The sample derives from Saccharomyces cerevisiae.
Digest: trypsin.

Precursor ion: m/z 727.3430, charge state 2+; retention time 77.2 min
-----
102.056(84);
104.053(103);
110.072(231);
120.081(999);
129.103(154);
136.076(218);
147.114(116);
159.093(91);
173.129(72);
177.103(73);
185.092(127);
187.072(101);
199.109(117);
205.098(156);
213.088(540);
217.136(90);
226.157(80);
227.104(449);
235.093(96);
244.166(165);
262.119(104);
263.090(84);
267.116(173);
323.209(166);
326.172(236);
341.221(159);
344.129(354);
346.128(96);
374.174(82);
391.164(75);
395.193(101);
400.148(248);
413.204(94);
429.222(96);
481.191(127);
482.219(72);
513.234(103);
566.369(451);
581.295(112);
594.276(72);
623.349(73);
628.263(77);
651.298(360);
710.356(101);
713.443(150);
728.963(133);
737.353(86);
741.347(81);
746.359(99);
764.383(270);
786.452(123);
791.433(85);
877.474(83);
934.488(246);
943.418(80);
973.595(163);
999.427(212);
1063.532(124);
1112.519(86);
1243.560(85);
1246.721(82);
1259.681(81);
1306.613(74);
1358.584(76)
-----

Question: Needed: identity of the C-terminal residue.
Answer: Lysine (K).

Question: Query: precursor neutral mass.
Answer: Neutral mass: 1452.671 Da; formula: (m/z − 1.00728) × 2.

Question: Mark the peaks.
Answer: 102.056 -> E immonium | 120.081 -> F immonium | 129.103 -> y1-H2O | 147.114 -> y1 | 177.103 -> a2 | 205.098 -> b2 | 262.119 -> b3 | 341.221 -> internal-GLLG | 391.164 -> b4 | 481.191 -> y4 | 594.276 -> y5 | 651.298 -> y6 | 764.383 -> y7 | 877.474 -> y8 | 934.488 -> y9 | 1063.532 -> y10 | 1306.613 -> y13

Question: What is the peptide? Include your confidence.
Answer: FGGEEGLLGLC[Methylthio]NAK
Assignment confidence: secure

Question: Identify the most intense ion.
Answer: Peak at m/z 120.081, assigned F immonium: the immonium ion of phenylalanine.

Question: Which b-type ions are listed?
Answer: b2, b3 and b4.